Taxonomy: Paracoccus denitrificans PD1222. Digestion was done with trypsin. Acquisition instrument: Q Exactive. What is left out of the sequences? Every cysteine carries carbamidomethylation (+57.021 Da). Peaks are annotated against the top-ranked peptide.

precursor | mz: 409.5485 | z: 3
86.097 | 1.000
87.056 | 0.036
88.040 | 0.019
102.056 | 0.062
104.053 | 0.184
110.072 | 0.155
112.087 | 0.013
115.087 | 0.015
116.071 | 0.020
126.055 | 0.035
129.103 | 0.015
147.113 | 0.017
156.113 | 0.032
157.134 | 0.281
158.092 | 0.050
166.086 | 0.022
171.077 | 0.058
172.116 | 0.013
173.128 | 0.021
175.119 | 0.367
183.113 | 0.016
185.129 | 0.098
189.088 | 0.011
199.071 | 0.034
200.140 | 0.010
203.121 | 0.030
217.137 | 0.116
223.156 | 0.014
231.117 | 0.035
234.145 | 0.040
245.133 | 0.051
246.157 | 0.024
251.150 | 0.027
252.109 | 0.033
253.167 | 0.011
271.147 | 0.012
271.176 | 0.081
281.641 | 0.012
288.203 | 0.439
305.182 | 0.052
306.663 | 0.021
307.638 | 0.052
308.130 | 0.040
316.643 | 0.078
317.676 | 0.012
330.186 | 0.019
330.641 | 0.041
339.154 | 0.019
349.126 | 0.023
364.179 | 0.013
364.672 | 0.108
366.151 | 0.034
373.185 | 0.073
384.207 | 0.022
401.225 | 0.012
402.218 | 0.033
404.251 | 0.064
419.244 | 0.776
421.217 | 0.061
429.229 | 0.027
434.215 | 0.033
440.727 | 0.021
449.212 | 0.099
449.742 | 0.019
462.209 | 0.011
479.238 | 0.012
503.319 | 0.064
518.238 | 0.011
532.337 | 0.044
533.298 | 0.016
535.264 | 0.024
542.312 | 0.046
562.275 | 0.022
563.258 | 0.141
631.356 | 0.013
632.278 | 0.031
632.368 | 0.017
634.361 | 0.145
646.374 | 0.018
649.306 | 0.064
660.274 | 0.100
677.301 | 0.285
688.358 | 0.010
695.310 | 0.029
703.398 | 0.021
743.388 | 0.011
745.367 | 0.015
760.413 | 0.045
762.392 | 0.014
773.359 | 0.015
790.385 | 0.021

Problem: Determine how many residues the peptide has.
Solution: Length: 10 residues.

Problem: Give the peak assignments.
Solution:
86.097,immonium L/I
87.056,immonium N
102.056,a1
104.053,immonium M
110.072,immonium H
112.087,immonium R-NH3
158.092,y1-NH3
175.119,y1
189.088,a2
199.071,b2-H2O
217.137,IM-CO internal
223.156,LH-CO internal
245.133,IM internal
251.150,LH internal
252.109,HN internal
271.176,y2-NH3
288.203,y2
339.154,b6-H2O++
366.151,HNN internal
402.218,y3-NH3
419.244,y3
440.727,y7-NH3++
449.212,b4-H2O
479.238,LHNN internal
563.258,b5-H2O
646.374,y5
677.301,b6-H2O
695.310,b6
743.388,y6-NH3
760.413,y6
790.385,b7-H2O

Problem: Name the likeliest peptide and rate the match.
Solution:
- ESLHNNIMLR (near certain, 99%)
Probable second peptide in the scan: ALMVVASK/2 at m/z 409.74, with y1 147.113, b2 185.129, y2 234.145, y3 305.182, y4 404.251, y5 503.319, y6 634.361